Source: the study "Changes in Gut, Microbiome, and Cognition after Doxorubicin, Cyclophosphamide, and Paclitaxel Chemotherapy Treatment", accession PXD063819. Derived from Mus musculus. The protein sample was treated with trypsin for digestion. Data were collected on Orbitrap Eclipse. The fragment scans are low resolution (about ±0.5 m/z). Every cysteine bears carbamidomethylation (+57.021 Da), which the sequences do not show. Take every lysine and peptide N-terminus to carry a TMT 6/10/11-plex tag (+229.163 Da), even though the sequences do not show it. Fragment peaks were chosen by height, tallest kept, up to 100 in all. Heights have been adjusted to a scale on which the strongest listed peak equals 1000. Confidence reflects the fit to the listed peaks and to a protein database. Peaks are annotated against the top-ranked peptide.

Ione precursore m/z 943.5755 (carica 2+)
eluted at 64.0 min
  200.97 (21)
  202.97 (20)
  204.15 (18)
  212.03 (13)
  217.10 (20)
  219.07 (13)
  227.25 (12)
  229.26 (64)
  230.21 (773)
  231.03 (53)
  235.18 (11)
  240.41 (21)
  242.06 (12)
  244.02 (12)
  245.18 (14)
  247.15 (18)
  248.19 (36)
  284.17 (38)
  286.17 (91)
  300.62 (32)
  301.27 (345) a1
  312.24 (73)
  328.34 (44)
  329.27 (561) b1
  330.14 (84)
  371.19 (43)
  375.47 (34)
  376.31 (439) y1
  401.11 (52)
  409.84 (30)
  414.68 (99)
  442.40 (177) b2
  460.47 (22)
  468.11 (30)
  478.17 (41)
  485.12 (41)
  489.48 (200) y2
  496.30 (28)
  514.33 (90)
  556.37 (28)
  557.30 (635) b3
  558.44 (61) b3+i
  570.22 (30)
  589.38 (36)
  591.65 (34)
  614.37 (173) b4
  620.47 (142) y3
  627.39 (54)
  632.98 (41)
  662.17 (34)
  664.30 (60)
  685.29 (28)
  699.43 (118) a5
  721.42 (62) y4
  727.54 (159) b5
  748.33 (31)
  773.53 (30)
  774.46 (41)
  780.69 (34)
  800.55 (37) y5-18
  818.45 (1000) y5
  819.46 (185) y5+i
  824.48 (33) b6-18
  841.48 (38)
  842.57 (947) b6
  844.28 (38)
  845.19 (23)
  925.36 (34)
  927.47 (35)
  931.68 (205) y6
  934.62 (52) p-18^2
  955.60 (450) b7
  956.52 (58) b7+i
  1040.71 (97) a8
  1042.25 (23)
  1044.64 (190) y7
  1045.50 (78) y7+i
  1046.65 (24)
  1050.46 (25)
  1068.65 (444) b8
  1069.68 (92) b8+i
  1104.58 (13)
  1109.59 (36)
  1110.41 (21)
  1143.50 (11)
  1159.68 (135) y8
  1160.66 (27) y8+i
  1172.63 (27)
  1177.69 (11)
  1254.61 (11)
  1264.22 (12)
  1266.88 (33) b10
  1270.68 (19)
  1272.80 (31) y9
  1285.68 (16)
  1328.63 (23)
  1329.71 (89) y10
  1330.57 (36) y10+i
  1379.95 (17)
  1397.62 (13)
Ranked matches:
1. VIDGLDLLPTMLK (0.99)
Modifications: only the fixed ones; Theoretical neutral mass: 1885.1364 Da; Explained intensity: 71%; Bond coverage: 12 of 12; From protein: N-acetylgalactosamine-6-sulfatase (Galns, Q571E4); Organism: Mus musculus; Neutral mass: 1885.136 Da